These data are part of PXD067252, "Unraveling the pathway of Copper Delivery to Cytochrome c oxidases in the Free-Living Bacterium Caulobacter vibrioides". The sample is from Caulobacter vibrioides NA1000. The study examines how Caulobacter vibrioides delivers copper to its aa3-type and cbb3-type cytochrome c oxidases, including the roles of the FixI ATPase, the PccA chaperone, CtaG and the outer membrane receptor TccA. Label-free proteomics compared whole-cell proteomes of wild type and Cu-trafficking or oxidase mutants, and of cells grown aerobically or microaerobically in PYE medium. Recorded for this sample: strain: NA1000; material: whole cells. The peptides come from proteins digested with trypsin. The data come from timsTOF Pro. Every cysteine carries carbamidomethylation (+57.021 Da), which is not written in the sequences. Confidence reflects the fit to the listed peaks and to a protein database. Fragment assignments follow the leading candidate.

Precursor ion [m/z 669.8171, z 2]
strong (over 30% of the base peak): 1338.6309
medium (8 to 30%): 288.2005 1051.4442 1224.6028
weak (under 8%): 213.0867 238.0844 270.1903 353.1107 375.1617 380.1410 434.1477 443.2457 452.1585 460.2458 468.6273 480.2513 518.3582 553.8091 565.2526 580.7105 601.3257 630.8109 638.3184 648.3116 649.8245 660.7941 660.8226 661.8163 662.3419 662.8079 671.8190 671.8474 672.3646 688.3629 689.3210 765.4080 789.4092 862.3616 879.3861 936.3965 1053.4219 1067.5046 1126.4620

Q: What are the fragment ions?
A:
288.2005  y2 +LR
460.2458  y4 +GD
688.3629  y6 +VE
789.4092  y7 +T
1067.5046  y9 +DY
879.3861  b7
936.3965  b8 +G
1051.4442  b9 +D
270.1903  y2-H2O
862.3616  b7-NH3
660.8226  parent-H2O++
1338.6309  parent

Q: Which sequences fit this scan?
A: DRDYTVEGDLR
Confidence: confident

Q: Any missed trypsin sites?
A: The count is 1, after R2.

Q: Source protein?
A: Small ribosomal subunit protein uS13 (rpsM, B8H4F6), residues 61 to 71.

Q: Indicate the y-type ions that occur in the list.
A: y2, y4, y6, y7 and y9.